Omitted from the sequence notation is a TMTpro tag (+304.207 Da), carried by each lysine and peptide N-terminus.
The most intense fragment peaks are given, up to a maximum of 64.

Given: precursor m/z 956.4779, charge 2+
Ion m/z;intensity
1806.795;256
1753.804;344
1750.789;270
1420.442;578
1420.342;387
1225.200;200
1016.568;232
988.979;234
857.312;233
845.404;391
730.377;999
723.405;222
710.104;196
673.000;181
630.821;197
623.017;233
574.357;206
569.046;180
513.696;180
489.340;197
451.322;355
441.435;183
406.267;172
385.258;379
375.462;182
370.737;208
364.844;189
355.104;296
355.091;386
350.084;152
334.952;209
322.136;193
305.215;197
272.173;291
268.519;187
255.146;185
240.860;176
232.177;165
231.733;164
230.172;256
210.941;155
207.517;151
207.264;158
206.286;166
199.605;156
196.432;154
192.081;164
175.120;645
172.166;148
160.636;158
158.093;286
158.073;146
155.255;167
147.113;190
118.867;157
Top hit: TSVMTQDDSEELPR - 99%
Modifications: only the fixed ones; Formula: C72[13C]7H131N19[15N]2O31S; Monoisotopic mass: 1910.9216 Da; Share of listed intensity explained: 30%; Bond coverage: 7 of 13; Neutral mass: 1910.941 Da; Residues whose order the peaks leave open: S2-M4, T5-D7, S9-E11
Fragment annotation: 158.09 y(1)-17, 175.12 y(1), 255.15 y(2)-17, 272.17 y(2), 305.22 whole tag, 385.26 y(3), 406.27 b(1), 574.36 b(3)-18, 723.41 b(4), 730.38 y(6), 845.40 y(7)

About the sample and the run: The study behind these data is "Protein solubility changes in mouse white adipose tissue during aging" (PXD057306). Sample species: Mus musculus. Sample details: run type: fraction series; material: white adipose tissue; fraction: basic pH reverse phase fraction 12. The protein sample was treated with trypsin for digestion. Measured on Q Exactive HF (HCD).